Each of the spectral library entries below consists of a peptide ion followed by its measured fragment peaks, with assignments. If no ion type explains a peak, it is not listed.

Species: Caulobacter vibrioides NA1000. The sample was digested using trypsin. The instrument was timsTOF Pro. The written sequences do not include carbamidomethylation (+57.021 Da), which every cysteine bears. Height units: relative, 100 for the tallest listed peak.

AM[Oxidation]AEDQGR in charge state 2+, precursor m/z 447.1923
1) 675.310; 100 [y6]
2) 475.225; 29 [y4]
3) 658.288; 24 [y6-NH3]
4) 604.270; 19 [y5]
5) 360.195; 14 [y3]
ID confidence: 98%